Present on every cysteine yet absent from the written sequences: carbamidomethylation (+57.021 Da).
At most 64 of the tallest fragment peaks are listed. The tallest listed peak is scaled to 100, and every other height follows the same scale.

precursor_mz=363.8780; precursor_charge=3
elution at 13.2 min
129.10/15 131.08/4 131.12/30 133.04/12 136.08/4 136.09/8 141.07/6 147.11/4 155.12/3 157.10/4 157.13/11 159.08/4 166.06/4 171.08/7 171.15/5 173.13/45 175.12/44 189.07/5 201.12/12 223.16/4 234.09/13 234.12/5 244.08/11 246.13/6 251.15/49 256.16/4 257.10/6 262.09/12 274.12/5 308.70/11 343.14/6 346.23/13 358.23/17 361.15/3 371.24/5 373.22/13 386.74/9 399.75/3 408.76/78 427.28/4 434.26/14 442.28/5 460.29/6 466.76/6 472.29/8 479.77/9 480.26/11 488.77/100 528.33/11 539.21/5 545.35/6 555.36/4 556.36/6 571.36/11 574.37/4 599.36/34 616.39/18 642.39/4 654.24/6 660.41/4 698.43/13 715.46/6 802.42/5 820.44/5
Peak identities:
- y1, 175.12
- y5, 616.39
- y5(2+), 308.70
- y6, 715.46
- y6(2+), 358.23
- y7(2+), 408.76
- b3, 274.12
- y3-NH3, 427.28
- y5-NH3, 599.36
- y6-NH3, 698.43
- y7-H2O(2+), 399.75
- a3, 246.13
- internal-TALR, 442.28
Leading candidate: AMATVTALRR
Est. probability: 75%
Neutral mass: 1088.612 Da

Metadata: Sample: Homo sapiens. Sample details: material: serum; clinical group: HLA-conferred type 1 diabetes risk; time: time of delivery. Proteins were proteolysed with trypsin. MS2 spectra: HCD, acquired on Q Exactive HF.